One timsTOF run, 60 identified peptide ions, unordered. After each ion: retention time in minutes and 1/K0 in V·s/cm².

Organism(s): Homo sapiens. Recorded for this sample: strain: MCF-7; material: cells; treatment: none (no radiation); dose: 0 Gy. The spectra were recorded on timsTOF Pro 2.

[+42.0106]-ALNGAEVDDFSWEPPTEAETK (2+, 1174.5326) RT 74.1 min; 1/K0 = 1.308
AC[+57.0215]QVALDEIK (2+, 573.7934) RT 23.2 min; 1/K0 = 0.912
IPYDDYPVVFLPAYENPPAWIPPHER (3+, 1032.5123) RT 79.4 min; 1/K0 = 1.038
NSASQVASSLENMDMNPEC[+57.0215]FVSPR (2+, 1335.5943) RT 68.6 min; 1/K0 = 1.342
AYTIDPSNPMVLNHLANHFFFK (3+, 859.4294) RT 70.8 min; 1/K0 = 0.987
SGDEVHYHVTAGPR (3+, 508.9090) RT 6.7 min; 1/K0 = 0.840
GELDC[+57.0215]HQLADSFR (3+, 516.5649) RT 27.5 min; 1/K0 = 0.797
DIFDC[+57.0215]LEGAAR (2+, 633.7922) RT 57.3 min; 1/K0 = 0.922
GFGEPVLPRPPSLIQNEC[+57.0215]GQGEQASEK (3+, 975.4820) RT 50.8 min; 1/K0 = 1.011
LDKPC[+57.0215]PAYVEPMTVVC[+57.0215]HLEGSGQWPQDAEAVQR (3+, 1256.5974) RT 63.8 min; 1/K0 = 1.148
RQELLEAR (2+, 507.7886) RT 6.2 min; 1/K0 = 0.864
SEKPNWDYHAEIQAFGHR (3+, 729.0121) RT 30.2 min; 1/K0 = 0.974
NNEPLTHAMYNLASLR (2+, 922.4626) RT 49.1 min; 1/K0 = 1.171
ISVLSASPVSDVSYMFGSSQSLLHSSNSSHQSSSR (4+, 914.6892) RT 72.1 min; 1/K0 = 1.082
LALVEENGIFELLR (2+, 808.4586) RT 80.7 min; 1/K0 = 1.078
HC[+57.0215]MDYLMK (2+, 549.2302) RT 13.9 min; 1/K0 = 0.901
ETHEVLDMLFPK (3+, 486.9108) RT 56.3 min; 1/K0 = 0.791
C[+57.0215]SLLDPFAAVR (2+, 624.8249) RT 61.9 min; 1/K0 = 0.946
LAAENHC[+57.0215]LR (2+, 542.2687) RT 4.4 min; 1/K0 = 0.898
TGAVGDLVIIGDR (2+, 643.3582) RT 46.5 min; 1/K0 = 0.959
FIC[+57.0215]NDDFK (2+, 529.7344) RT 19.1 min; 1/K0 = 0.888
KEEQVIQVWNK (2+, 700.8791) RT 20.3 min; 1/K0 = 0.980
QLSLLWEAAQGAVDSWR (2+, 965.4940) RT 81.6 min; 1/K0 = 1.138
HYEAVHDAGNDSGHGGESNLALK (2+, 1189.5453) RT 8.0 min; 1/K0 = 1.244
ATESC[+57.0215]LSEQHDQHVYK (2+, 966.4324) RT 6.2 min; 1/K0 = 1.155
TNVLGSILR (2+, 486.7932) RT 43.3 min; 1/K0 = 0.837
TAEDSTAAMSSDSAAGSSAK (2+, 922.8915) RT 7.6 min; 1/K0 = 1.108
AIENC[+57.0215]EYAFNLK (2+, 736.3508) RT 36.3 min; 1/K0 = 1.016
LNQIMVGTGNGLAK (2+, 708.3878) RT 29.1 min; 1/K0 = 1.012
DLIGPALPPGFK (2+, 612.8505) RT 58.2 min; 1/K0 = 0.914
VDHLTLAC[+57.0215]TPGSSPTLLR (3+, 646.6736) RT 41.2 min; 1/K0 = 0.908
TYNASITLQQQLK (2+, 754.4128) RT 31.5 min; 1/K0 = 1.042
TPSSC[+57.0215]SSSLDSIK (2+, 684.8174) RT 12.2 min; 1/K0 = 1.023
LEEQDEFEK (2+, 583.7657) RT 11.3 min; 1/K0 = 0.897
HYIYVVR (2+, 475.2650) RT 11.0 min; 1/K0 = 0.883
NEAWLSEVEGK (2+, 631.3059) RT 36.9 min; 1/K0 = 0.942
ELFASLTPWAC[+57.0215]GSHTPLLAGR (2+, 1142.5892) RT 71.0 min; 1/K0 = 1.271
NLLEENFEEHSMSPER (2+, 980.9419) RT 35.6 min; 1/K0 = 1.180
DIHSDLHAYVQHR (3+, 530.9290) RT 12.1 min; 1/K0 = 0.815
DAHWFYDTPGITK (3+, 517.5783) RT 42.9 min; 1/K0 = 0.799
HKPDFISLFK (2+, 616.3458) RT 34.6 min; 1/K0 = 0.963
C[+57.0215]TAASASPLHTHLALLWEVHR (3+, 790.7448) RT 43.9 min; 1/K0 = 1.062
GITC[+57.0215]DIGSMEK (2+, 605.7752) RT 22.0 min; 1/K0 = 0.917
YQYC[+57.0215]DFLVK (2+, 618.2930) RT 40.8 min; 1/K0 = 0.956
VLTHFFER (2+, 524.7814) RT 22.4 min; 1/K0 = 0.895
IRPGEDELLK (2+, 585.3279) RT 14.8 min; 1/K0 = 0.914
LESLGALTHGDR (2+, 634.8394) RT 20.5 min; 1/K0 = 1.002
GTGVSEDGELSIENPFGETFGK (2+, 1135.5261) RT 67.1 min; 1/K0 = 1.238
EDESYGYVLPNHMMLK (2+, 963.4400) RT 46.9 min; 1/K0 = 1.163
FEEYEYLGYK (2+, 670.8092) RT 37.2 min; 1/K0 = 0.966
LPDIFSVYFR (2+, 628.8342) RT 78.2 min; 1/K0 = 0.942
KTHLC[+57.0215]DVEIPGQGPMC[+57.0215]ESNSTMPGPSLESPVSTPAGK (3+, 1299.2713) RT 48.0 min; 1/K0 = 1.130
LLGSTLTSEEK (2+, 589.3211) RT 20.2 min; 1/K0 = 0.932
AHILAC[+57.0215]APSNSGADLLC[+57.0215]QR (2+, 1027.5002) RT 32.5 min; 1/K0 = 1.187
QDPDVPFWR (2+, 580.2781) RT 44.3 min; 1/K0 = 0.900
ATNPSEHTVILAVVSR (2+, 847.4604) RT 33.1 min; 1/K0 = 1.099
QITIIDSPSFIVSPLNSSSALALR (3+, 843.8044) RT 81.7 min; 1/K0 = 1.012
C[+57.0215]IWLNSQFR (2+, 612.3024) RT 41.0 min; 1/K0 = 0.945
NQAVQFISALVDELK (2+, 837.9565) RT 85.9 min; 1/K0 = 1.104
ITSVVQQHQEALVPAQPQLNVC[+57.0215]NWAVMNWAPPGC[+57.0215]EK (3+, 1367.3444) RT 75.9 min; 1/K0 = 1.157